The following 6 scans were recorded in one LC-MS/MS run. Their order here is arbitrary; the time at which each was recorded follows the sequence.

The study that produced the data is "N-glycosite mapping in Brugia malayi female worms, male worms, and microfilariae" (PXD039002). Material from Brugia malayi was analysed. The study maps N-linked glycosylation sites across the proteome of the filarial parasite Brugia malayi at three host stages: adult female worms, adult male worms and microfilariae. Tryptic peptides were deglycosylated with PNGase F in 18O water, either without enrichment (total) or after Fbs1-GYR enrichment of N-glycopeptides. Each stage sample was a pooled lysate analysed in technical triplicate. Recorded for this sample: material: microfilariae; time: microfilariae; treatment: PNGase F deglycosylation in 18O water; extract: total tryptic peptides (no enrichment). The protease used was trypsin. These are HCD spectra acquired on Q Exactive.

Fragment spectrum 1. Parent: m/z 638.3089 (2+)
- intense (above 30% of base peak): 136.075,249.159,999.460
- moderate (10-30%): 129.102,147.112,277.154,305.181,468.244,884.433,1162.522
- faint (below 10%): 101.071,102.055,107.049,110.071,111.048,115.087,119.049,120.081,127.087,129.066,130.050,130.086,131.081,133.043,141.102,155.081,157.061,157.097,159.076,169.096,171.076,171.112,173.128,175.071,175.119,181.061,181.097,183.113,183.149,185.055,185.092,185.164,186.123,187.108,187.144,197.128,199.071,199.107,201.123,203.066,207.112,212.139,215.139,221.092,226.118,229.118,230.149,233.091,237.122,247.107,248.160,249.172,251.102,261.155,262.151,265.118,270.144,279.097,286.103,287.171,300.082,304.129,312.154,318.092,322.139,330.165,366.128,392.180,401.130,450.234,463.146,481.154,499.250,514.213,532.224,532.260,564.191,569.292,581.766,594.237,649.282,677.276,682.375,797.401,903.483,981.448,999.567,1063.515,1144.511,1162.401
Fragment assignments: 136.075 = Y immonium, 999.460 = y9, 249.159 = a2, 1162.522 = y10, 277.154 = b2, 884.433 = y8, 129.102 = y1-18, 468.244 = y4, 305.181 = y3, 147.112 = y1, 569.292 = y5, 318.092 = internal DSD, 130.086 = y1-17, 300.082 = internal DSD-18, 201.123 = internal DL-28, 682.375 = y6, 185.055 = internal DS-18, 248.160 = y2, 203.066 = internal DS, 237.122 = internal TY-28, 797.401 = y7, 279.097 = internal YD, 981.448 = y9-18, 392.180 = b3, 265.118 = internal TY, 312.154 = internal DLT-18, 1144.511 = y10-18, 229.118 = internal DL, 251.102 = internal YD-28, 287.171 = y3-18, 197.128 = internal LT-18, 230.149 = y2-18, 159.076 = internal GT, 330.165 = internal DLT, 322.139 = internal TYG, 594.237 = b5, 175.071 = internal DS-28, 247.107 = internal TY-18, 366.128 = internal YDS, 481.154 = internal YDSD, 450.234 = y4-18, 581.766 = y10(2+), 131.081 = internal GT-28, 221.092 = internal YG, 304.129 = internal TYG-18, 187.144 = internal LT-28, 215.139 = internal LT
Hits:
1) IYDSDLTYGTK 0.99
RT: 50.6 min

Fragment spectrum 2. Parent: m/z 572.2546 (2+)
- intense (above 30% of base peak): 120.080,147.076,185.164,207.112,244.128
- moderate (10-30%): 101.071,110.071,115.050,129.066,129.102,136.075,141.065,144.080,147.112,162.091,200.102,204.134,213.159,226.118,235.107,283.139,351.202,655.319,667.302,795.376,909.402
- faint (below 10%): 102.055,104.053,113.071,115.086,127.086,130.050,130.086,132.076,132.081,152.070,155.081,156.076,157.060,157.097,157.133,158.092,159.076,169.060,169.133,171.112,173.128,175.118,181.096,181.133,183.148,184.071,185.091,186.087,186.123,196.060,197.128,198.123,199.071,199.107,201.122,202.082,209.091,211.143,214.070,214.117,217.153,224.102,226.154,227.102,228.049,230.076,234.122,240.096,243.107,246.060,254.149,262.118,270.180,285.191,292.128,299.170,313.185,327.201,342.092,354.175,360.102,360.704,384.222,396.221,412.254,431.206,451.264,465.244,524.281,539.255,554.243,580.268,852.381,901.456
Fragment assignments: 207.112 = a2, 120.080 = F immonium, 129.102 = y1-18, 909.402 = y9, 101.071 = Q immonium, 235.107 = b2, 204.134 = y2, 351.202 = y3, 667.302 = y6, 147.112 = y1, 465.244 = y4, 580.268 = y5, 130.086 = y1-17, 292.128 = b3, 243.107 = internal GGQ, 186.123 = y2-18, 262.118 = internal FGG, 852.381 = y8
Hits:
1) SFGGQSN(+0.98)NFGK 0.90
2) SFGGQSNN(+0.98)FGK 0.05
RT: 37.0 min

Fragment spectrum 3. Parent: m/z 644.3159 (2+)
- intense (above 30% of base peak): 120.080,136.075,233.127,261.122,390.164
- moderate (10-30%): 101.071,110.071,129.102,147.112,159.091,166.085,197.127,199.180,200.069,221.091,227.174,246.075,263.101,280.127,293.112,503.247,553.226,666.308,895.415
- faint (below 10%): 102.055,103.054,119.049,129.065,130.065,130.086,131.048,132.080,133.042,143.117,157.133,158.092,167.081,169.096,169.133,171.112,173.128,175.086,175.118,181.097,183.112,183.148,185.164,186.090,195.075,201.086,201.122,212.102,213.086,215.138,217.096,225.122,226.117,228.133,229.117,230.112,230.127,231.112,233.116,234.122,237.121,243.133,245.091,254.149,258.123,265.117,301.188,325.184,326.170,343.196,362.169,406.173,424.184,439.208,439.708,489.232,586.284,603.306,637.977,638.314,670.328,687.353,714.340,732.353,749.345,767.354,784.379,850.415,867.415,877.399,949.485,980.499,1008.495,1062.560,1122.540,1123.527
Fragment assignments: 120.080 = F immonium, 136.075 = Y immonium, 233.127 = a2, 390.164 = internal PYE, 261.122 = b2, 895.415 = b7, 166.085 = y1, 263.101 = y2-17, 280.127 = y2, 553.226 = b4, 197.127 = internal LT-18, 101.071 = Q immonium, 666.308 = b5, 503.247 = internal PYEL, 293.112 = internal YE, 228.133 = internal IN, 638.314 = a5, 424.184 = b3, 749.345 = b6-18, 230.112 = internal TQ, 1008.495 = b8, 102.055 = E immonium, 215.138 = internal LT, 325.184 = internal LTQ-18, 877.399 = b7-18, 212.102 = internal TQ-18, 265.117 = internal YE-28, 767.354 = b6, 732.353 = internal PYELTQ, 243.133 = internal EL, 225.122 = internal EL-18, 1122.540 = b9, 343.196 = internal LTQ, 867.415 = a7, 980.499 = a8, 406.173 = b3-18
Hits:
1) YPYELTQINF 0.99
RT: 105.7 min

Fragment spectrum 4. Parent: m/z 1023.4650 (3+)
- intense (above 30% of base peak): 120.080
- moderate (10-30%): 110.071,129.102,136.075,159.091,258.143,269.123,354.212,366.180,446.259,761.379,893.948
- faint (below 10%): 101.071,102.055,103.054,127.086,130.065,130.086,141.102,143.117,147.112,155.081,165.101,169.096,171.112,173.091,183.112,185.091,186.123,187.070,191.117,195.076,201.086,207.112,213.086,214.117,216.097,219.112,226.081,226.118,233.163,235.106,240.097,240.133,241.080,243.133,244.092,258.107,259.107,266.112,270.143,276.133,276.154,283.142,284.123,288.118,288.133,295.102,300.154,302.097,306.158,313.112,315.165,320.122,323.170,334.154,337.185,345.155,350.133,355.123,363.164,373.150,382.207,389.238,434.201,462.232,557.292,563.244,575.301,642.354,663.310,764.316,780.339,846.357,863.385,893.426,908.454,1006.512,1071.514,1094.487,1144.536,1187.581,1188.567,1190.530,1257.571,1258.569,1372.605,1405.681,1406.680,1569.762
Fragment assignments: 120.080 = F immonium, 136.075 = Y immonium, 446.259 = y4, 159.091 = W immonium, 761.379 = y6, 129.102 = y1-18, 258.143 = y2-18, 1071.514 = y8, 147.112 = y1, 216.097 = internal TN, 155.081 = internal TA-18, 276.133 = internal FQ, 276.154 = y2, 207.112 = internal SF-28, 908.454 = y7, 575.301 = y5, 173.091 = internal TA, 101.071 = Q immonium, 1372.605 = y11, 258.107 = internal QE, 187.070 = internal AD, 143.117 = internal VA-28, 102.055 = E immonium, 1258.569 = y10+i, 201.086 = internal AE, 130.086 = y1-17, 300.154 = internal VAE, 846.357 = b8-17, 288.133 = b3-18, 235.106 = internal SF, 363.164 = internal SFQ, 302.097 = internal DGE, 563.244 = b5, 1257.571 = y10, 345.155 = internal SFQ-18, 315.165 = internal TNV, 462.232 = internal VFTN, 171.112 = internal VA, 863.385 = b8, 226.081 = internal EN-18, 389.238 = y3, 334.154 = internal FW, 350.133 = internal GEY, 244.092 = internal EN, 214.117 = internal NV, 557.292 = y5-18, 243.133 = internal LE, 306.158 = internal FW-28, 764.316 = b7, 434.201 = b4, 240.097 = internal QE-18, 288.118 = internal TAD, 186.123 = internal NV-28, 373.150 = internal WEG
Hits:
1) ASFQENSVFTNVAETADGEYFWEGLEK 0.99
RT: 139.7 min

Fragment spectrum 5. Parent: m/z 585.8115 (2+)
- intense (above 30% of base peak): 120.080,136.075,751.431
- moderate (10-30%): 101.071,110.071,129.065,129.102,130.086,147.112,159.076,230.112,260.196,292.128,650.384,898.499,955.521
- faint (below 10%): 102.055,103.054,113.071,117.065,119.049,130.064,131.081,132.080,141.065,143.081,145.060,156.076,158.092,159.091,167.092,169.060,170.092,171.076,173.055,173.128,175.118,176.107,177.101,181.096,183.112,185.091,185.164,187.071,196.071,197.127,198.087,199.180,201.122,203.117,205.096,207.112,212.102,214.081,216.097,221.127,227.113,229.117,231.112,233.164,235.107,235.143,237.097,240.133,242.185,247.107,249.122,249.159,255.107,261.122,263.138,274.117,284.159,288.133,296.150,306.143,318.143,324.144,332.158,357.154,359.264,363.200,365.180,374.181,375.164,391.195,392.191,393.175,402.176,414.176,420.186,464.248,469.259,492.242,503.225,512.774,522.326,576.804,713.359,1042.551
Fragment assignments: 120.080 = F immonium, 136.075 = Y immonium, 751.431 = y7, 101.071 = a2, 147.112 = y1, 129.102 = y1-18, 129.065 = b2, 650.384 = y6, 292.128 = internal SGF, 260.196 = y2, 130.086 = y1-17, 159.076 = internal AS, 898.499 = y8, 955.521 = y9, 230.112 = internal TGA, 231.112 = internal FT-18, 255.107 = b4-18, 512.774 = y10-18(2+), 393.175 = internal SGFT, 576.804 = precursor-18(2+), 1042.551 = y10, 216.097 = b3, 359.264 = y3, 198.087 = b3-18, 177.101 = internal GF-28, 235.143 = internal YV-28, 141.065 = internal AS-18, 235.107 = internal AY, 207.112 = internal AY-28, 145.060 = internal SG, 263.138 = internal YV, 522.326 = y4, 249.122 = internal FT, 420.186 = b5, 392.191 = a5, 391.195 = internal GAYV, 503.225 = b6-18, 274.117 = internal SGF-18, 212.102 = internal TGA-18, 131.081 = internal AS-28, 288.133 = internal GFT-18, 469.259 = y9-18(2+), 117.065 = internal SG-28, 402.176 = b5-18, 221.127 = internal FT-28, 306.143 = internal GFT, 242.185 = y2-18, 205.096 = internal GF
Hits:
1) GASGFTGAYVLK 0.99
RT: 59.5 min

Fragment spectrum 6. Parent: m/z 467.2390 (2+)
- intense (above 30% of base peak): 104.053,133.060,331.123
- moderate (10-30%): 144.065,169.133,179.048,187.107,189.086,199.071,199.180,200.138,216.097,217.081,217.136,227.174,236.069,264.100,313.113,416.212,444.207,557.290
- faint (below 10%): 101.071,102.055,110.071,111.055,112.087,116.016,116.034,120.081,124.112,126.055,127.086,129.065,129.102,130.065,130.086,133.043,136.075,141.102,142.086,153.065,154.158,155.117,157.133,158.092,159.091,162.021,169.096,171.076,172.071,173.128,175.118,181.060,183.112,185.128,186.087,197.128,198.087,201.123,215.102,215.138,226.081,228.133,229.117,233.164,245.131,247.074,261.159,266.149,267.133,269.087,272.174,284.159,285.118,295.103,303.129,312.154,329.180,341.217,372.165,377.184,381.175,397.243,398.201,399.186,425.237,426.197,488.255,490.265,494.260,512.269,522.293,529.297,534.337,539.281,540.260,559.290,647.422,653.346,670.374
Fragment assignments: 133.060 = y1, 331.123 = b3, 104.053 = M immonium, 199.071 = b2-18, 444.207 = b4, 313.113 = b3-18, 264.100 = y2, 200.138 = internal NI-28, 199.180 = internal IL-28, 189.086 = a2, 216.097 = internal TN, 217.081 = b2, 217.136 = internal LM-28, 557.290 = b5, 416.212 = a4, 227.174 = internal IL, 228.133 = internal NI, 247.074 = y2-17, 245.131 = internal LM, 341.217 = internal NIL, 670.374 = b6, 426.197 = b4-18, 116.034 = y1-17, 198.087 = internal TN-18, 329.180 = internal TNI, 540.260 = b5-17, 653.346 = b6-17, 303.129 = a3, 490.265 = y4, 539.281 = b5-18, 529.297 = a5, 377.184 = y3
Hits:
1) DTNILLMN 0.99
RT: 83.7 min